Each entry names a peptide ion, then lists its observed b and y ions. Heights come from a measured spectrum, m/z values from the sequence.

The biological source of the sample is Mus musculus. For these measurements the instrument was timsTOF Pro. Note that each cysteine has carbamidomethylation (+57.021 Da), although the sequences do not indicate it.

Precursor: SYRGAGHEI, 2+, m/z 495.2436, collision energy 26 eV
<pre>
(398.203, 32%) = y3
(407.204, 24%) = b3
(455.225, 41%) = y4
(464.225, 40%) = b4
(526.262, 36%) = y5
(535.262, 34%) = b5
(583.283, 45%) = y6
(592.284, 82%) = b6
(729.343, 100%) = b7
(739.385, 27%) = y7
(858.385, 36%) = b8
</pre>

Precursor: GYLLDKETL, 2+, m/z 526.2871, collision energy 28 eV
<pre>
(334.176, 45%) = b3
(447.260, 19%) = b4
(490.287, 40%) = y4
(562.287, 18%) = b5
(605.314, 72%) = y5
(690.382, 7%) = b6
(718.398, 100%) = y6
(819.425, 31%) = b7
(831.482, 47%) = y7
(920.472, 18%) = b8
</pre>

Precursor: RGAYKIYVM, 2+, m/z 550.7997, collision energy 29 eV
<pre>
(412.190, 7%) = y3
(448.230, 44%) = b4
(576.325, 91%) = b5
(689.409, 100%) = b6
(816.432, 38%) = y6
(852.473, 65%) = b7
(944.491, 36%) = y8
(951.541, 33%) = b8
</pre>

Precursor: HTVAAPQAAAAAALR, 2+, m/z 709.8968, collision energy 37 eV
<pre>
(359.240, 34%) = y3
(409.219, 28%) = b4
(480.257, 79%) = b5
(572.352, 22%) = y6
(643.389, 9%) = y7
(705.368, 22%) = b7
(714.426, 11%) = y8
(776.405, 19%) = b8
(842.484, 17%) = y9
(939.537, 100%) = y10
(1010.574, 14%) = y11
(1081.611, 19%) = y12
</pre>

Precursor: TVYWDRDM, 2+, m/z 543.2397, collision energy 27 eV
<pre>
(364.187, 77%) = b3
(421.186, 66%) = y3
(536.213, 55%) = y4
(550.266, 52%) = b4
(722.293, 45%) = y5
(821.394, 35%) = b6
(885.356, 100%) = y6
(984.424, 65%) = y7
</pre>

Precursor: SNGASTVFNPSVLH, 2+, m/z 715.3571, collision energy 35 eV
<pre>
(330.141, 100%) = b4
(552.314, 78%) = y5
(666.357, 60%) = y6
(764.357, 45%) = b8
(813.425, 79%) = y7
(878.400, 11%) = b9
(912.494, 56%) = y8
(1013.541, 24%) = y9
(1100.573, 51%) = y10
</pre>

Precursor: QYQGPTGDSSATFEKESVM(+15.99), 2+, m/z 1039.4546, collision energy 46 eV
<pre>
(420.188, 58%) = b3
(481.196, 38%) = y4
(609.291, 89%) = y5
(675.310, 100%) = b6
(738.334, 69%) = y6
(885.402, 75%) = y7
(986.450, 49%) = y8
(1057.487, 15%) = y9
(1092.459, 86%) = b11
</pre>

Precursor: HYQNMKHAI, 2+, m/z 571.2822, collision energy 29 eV
<pre>
(301.130, 73%) = b2
(340.198, 10%) = y3
(429.188, 63%) = b3
(543.231, 60%) = b4
(599.333, 32%) = y5
(674.271, 51%) = b5
(713.376, 63%) = y6
(802.366, 83%) = b6
(841.435, 100%) = y7
(939.425, 23%) = b7
(1004.498, 68%) = y8
</pre>